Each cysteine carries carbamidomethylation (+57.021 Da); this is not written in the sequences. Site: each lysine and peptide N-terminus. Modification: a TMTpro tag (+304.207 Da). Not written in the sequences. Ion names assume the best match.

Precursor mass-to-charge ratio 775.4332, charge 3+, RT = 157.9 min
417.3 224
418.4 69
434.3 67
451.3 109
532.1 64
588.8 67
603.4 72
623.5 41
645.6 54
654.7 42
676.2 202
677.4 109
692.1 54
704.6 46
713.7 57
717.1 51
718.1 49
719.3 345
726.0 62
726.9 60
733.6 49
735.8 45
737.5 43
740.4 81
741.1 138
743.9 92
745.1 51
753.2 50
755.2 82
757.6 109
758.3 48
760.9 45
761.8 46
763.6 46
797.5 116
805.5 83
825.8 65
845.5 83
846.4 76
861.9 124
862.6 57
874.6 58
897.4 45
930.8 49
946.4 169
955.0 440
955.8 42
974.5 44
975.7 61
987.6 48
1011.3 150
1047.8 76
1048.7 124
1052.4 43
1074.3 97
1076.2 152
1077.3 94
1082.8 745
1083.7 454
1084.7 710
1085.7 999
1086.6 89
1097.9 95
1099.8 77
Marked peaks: 417.3 is y_3 +LER, 603.4 is y_5 +AD, 845.5 is y_7 +IE, 974.5 is y_8 +E, 946.4 is y_13²⁺, 434.3 is b_1 +E, 805.5 is b_4 +LEE, 740.4 is b_7²⁺ +LKE, 797.5 is b_8²⁺ +I, 861.9 is b_9²⁺ +E, 955.0 is b_11²⁺ +AD, 1011.3 is b_12²⁺ +L, 676.2 is b_6²⁺ or b_3, 418.4 is y_3 M+1
Candidate: ELEELKEIEADLER
Estimated probability: 99%
Modified residues: only the fixed ones
Error: +0.4 ppm
Cleavages seen: 8 of 13
From protein: Kinetochore protein Spc24 (SPC24, Q8NBT2)
Position in protein: 107-120
Organism: Homo sapiens
Order not shown by the fragments: L2-E4, L5-K6, A10-D11, E13-R14

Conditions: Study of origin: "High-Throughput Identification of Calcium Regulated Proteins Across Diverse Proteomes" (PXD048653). This sample is of Homo sapiens origin. Experimental condition: strain: HEK293T; material: cell lysate, soluble fraction after heating; treatment: thermal gradient 42-62 °C (PISA); fraction: 3. Proteolytic enzyme: trypsin. Fragmentation by CID; spectra measured on Orbitrap Eclipse. Low-resolution MS/MS; allow 0.5 m/z on fragment masses.